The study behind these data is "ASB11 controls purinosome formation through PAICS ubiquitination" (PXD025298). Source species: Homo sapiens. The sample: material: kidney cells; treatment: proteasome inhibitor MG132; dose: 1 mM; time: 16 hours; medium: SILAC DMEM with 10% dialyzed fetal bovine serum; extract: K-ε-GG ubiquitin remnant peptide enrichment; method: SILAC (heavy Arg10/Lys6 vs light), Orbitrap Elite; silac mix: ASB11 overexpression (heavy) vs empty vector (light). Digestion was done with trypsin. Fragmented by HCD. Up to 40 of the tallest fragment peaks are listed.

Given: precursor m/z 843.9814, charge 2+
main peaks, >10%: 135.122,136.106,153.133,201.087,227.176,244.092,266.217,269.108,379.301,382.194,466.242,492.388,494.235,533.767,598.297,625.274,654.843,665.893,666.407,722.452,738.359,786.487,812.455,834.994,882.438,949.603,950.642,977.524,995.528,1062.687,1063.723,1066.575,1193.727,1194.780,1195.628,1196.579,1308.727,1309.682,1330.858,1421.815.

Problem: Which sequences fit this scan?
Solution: DGALHMIGSLAEILLK(+6) - high

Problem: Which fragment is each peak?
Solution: 135.122 (y1-H2O) | 136.106 (y1-NH3) | 153.133 (y1) | 201.087 (int. AE) | 227.176 (int. IL) | 244.092 (b3) | 266.217 (y2) | 269.108 (int. HM) | 379.301 (y3) | 382.194 (int. LHM) | 466.242 (a5) | 492.388 (y4) | 494.235 (b5) | 533.767 (b11++) | 598.297 (b12++) | 625.274 (b6) | 654.843 (b13++) | 665.893 (y12++) | 722.452 (y13++) | 738.359 (b7) | 786.487 (y15++) | 834.994 (p-H2O++) | 882.438 (b9) | 949.603 (y9) | 995.528 (b10) | 1062.687 (y10) | 1193.727 (y11)

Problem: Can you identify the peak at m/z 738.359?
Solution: Identity of m/z 738.359: b7 - the first 7 residues (DGALHMI), charge 1+.

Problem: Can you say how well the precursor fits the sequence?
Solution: Taking 843.9814 as the calculated m/z, the error equals +0.1 ppm.

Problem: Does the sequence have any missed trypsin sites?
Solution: No missed sites.

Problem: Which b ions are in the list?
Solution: b3, b5, b6, b7, b9, b10, b11, b12 and b13.